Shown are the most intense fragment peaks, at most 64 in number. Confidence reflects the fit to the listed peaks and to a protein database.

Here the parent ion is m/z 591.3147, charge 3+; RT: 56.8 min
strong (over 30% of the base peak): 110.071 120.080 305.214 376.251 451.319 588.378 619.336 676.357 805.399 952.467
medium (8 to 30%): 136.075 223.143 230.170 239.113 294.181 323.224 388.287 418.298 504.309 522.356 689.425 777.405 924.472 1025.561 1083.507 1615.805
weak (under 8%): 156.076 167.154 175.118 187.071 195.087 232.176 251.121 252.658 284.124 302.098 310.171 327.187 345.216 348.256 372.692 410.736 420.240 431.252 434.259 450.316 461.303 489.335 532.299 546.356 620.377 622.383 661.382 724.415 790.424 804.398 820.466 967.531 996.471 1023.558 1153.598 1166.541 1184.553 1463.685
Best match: [TMTpro]-AQN[Deamidated]GEFMTHK[TMTpro], probability 99%
PTMs: a TMTpro tag on the N-terminus, deamidation on N3 and a TMTpro tag on K10 | Molecular formula: C65[13C]14H124N16[15N]4O23S | Precursor error: +0.2 ppm | Share of listed intensity explained: 73% | Bond coverage: 9 of 9 | Measured neutral mass: 1770.922 Da | Order not fixed by the main ion series: none
Explained peaks: 110.071 [Imm-H]; 120.080 [Imm-F]; 187.071 [int. GE]; 239.113 [int. TH]; 302.098 [int. N[Deamidated]GE]; 305.214 [whole tag]; 345.216 [y3 2+]; 348.256 [a1]; 376.251 [b1]; 410.736 [y4 2+]; 451.319 [y1]; 504.309 [b2]; 588.378 [y2]; 619.336 [b3]; 676.357 [b4]; 689.425 [y3]; 777.405 [a5]; 805.399 [b5]; 820.466 [y4]; 924.472 [a6]; 952.467 [b6]; 967.531 [y5]; 1083.507 [b7]; 1153.598 [y7]; 1166.541 [b8-H2O]; 1184.553 [b8]

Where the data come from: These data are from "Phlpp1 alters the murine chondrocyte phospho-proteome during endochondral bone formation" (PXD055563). The sample was obtained from Mus musculus. Recorded for this sample: material: chondrocytes; extract: total protein (unenriched); fraction: 12. Digestion was done with trypsin. Note that the instrument was Orbitrap Fusion Lumos.